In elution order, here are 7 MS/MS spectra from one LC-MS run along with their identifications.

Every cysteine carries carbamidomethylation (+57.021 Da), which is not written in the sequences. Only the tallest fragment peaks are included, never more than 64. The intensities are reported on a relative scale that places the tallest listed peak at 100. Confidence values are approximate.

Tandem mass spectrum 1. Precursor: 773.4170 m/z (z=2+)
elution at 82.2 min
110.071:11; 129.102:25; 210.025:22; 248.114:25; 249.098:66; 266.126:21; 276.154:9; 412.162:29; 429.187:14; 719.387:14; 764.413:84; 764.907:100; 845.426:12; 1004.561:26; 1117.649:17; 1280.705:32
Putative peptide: QHYLTAITKVDEK
Confidence: fairly confident, 90%
Also possible: n/a
Calculated monoisotopic mass: 1544.8199 Da | Bonds covered: 5 of 12 | Species: Pseudomonas putida
Fragment ions: 276.15: y2, 719.39: y6, 1004.56: y9, 1117.65: y10, 1280.71: y11, 266.13: b2, 429.19: b3, 129.10: y1-H2O, 248.11: b2-H2O, 249.10: b2-NH3, 412.16: b3-NH3, 764.41: precursor-H2O 2+, 764.91: precursor-NH3 2+, 110.07: immonium H

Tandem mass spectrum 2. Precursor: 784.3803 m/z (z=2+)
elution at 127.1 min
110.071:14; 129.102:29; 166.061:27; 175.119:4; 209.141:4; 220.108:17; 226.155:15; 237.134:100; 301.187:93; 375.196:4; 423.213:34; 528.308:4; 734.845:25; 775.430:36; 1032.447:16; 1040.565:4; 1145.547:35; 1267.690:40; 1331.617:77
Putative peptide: VHWLDEGQLDAER
Confidence: confident, 99%
Also possible: n/a
Calculated monoisotopic mass: 1566.7427 Da | Bonds covered: 6 of 12 | Species: Pseudomonas putida
Fragment ions: 175.12: y1, 375.20: y3, 1032.45: y9, 1145.55: y10, 1331.62: y11, 734.85: y12 2+, 237.13: b2, 423.21: b3, 209.14: a2, 110.07: immonium H

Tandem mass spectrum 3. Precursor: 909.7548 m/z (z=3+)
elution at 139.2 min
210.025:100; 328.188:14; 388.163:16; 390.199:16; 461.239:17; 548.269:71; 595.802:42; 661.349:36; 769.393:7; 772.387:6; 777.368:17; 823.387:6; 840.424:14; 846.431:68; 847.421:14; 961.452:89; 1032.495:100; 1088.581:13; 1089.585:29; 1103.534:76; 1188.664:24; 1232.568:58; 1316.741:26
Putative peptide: LDVANQQASYSNGFEAADGQLSANEK
Confidence: fairly confident, 90%
Also possible: n/a
Calculated monoisotopic mass: 2726.2420 Da | Bonds covered: 12 of 25 | Species: Pseudomonas putida
Fragment ions: 390.20: y3, 461.24: y4, 548.27: y5, 661.35: y6, 846.43: y8, 961.45: y9, 1032.50: y10, 1103.53: y11, 1232.57: y12, 328.19: b3, 769.39: b7, 840.42: b8, 772.39: y7-NH3, 823.39: b8-NH3

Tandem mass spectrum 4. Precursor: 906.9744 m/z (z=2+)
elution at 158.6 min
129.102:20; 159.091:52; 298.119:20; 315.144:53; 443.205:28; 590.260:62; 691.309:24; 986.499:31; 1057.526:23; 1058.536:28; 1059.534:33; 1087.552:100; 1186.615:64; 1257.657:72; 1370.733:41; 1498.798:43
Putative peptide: WQQLAVTNAEQALNAR
Confidence: fairly confident, 90%
Also possible: n/a
Calculated monoisotopic mass: 1811.9278 Da | Bonds covered: 6 of 15 | Species: Pseudomonas putida
Fragment ions: 986.50: y9, 1087.55: y10, 1186.62: y11, 1257.66: y12, 1370.73: y13, 1498.80: y14, 315.14: b2, 443.21: b3, 298.12: b2-NH3, 159.09: immonium W

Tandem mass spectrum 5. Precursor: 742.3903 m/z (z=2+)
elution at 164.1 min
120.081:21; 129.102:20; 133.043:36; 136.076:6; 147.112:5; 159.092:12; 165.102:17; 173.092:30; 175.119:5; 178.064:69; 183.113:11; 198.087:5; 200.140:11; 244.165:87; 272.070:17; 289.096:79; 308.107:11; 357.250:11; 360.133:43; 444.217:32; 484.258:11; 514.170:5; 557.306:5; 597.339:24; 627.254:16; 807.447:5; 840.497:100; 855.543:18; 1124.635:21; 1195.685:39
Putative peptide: CQAGNIPVTWLPK
Confidence: confident, 99%
Also possible: n/a
Calculated monoisotopic mass: 1482.7653 Da | Bonds covered: 6 of 12 | Species: Pseudomonas putida
Fragment ions: 147.11: y1, 244.17: y2, 357.25: y3, 840.50: y7, 1124.64: y10, 1195.69: y11, 289.10: b2, 360.13: b3, 129.10: y1-H2O, 272.07: b2-NH3, 514.17: b5-NH3, 627.25: b6-NH3, 133.04: a1, 484.26: int PVTW, 597.34: int PVTWL, 159.09: immonium W

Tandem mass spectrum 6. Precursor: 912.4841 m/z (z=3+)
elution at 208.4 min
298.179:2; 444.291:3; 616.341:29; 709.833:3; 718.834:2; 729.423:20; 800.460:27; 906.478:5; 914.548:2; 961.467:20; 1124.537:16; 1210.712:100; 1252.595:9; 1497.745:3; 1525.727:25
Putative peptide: GYIRVDEQYQTTAPSILAIGDVIGR
Confidence: fairly confident, 90%
Also possible: n/a
Calculated monoisotopic mass: 2734.4290 Da | Bonds covered: 8 of 24 | Species: Pseudomonas putida
Fragment ions: 444.29: y4, 616.34: y6, 729.42: y7, 800.46: y8, 1210.71: y12, 961.47: b8, 1124.54: b9, 1252.60: b10, 1525.73: b13, 718.83: b12-H2O 2+, 906.48: precursor-H2O 3+

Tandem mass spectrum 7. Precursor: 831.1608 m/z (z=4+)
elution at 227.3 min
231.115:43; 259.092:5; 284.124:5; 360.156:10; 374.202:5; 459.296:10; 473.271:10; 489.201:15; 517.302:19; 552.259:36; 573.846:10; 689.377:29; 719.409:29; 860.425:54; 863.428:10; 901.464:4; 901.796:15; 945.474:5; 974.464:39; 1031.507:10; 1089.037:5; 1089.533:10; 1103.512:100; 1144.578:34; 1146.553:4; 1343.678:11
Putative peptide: MVEEMGLELITHVNPEGVAQGINPFTHGSSK
Confidence: fairly confident, 90%
Also possible: n/a
Calculated monoisotopic mass: 3320.6169 Da | Bonds covered: 10 of 30 | Species: Pseudomonas putida
Fragment ions: 860.43: y8, 974.46: y9, 1144.58: y11, 1343.68: y13, 863.43: y17 2+, 1089.04: y21 2+, 901.46: y26 3+, 231.12: b2, 360.16: b3, 489.20: b4, 1089.53: b20 2+, 259.09: int EE, 284.12: int PEG

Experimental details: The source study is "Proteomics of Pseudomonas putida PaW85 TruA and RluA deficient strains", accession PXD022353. In terms of species, the sample is from Pseudomonas putida KT2440. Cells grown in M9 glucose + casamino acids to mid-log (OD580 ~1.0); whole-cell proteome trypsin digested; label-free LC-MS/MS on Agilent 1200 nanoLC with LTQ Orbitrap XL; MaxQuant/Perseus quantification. Proteolysis: trypsin. The data come from LTQ Orbitrap XL.